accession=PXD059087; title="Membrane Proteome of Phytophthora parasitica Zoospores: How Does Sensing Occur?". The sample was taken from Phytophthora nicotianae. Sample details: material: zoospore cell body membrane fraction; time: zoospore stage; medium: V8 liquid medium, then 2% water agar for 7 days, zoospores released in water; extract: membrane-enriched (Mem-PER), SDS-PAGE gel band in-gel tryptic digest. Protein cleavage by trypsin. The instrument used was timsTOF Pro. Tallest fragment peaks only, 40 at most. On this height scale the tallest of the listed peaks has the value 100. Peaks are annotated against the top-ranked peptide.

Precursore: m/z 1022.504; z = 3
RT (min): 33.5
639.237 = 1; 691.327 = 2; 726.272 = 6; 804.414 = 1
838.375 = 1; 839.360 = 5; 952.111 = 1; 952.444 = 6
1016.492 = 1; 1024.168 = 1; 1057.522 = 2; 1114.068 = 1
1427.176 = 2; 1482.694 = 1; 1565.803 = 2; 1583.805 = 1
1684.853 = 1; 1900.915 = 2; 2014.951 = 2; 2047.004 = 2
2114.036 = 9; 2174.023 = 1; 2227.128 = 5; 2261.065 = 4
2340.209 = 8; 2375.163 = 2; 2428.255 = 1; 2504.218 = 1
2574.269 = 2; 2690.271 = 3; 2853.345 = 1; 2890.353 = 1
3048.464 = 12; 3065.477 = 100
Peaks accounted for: 3065.477 (parent), 2114.036 (b19), 2340.209 (b21), 726.272 (y6), 952.444 (y8), 2227.128 (b20), 839.360 (y7), 2690.271 (y24), 2014.951 (b18), 2375.163 (y21), 1057.522 (b19^2), 2574.269 (b23), 1565.803 (b14-H2O), 2047.004 (y18), 691.327 (b6), 1427.176 (y25^2), 1900.915 (b17), 1114.068 (b20^2), 2504.218 (y22), 1684.853 (b15), 804.414 (b7), 2853.345 (y25), 1016.492 (parent-H2O^3), 639.237 (y5), 1583.805 (b14), 1482.694 (y13)
Proposed peptides: {"VLYDAEISQIHQSVTDTNVILSM(ox)DN(deam)SR": 0.75, "VLYDAEISQIHQSVTDTNVILSM(ox)DNSR(cit)": 0.15}
From protein: Keratin, type II cytoskeletal 2 epidermal (KRT2, P35908)
Position in protein: 315-341
Taxon: Homo sapiens